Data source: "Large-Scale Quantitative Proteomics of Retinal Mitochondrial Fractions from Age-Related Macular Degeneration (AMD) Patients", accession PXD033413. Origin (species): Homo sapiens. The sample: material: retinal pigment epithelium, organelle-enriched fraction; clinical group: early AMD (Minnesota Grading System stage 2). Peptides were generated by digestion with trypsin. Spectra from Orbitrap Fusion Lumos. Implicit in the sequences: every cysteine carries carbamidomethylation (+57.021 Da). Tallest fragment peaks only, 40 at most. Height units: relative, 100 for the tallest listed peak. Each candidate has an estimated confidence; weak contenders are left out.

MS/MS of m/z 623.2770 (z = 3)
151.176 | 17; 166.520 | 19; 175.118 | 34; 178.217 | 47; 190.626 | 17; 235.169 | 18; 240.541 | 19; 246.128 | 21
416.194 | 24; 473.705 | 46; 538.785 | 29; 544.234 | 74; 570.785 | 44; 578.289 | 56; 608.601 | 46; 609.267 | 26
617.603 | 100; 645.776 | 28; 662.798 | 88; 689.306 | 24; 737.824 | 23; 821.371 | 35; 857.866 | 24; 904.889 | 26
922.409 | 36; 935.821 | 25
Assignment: REEEMRDTNESTNTR
How sure: 0.99
Competing matches: n/a
Modifications: none
Formula: C70H118N26O32S
Precursor mass error: -1.8 ppm
Matched intensity: 57%
Source protein: Transmembrane emp24 domain-containing protein 10 (TMED10, P49755)
Order taken from the database: R1-E4, M5-R6, N9-E10, T12-T14
Fragment annotation:
  175.118 y1
  246.128 y4++
  578.289 y5
  821.371 y7
  922.409 y8
  662.798 y11++
  544.234 b4
  416.194 b6++
  473.705 b7++
  645.776 b10++
  617.603 parent-NH3+++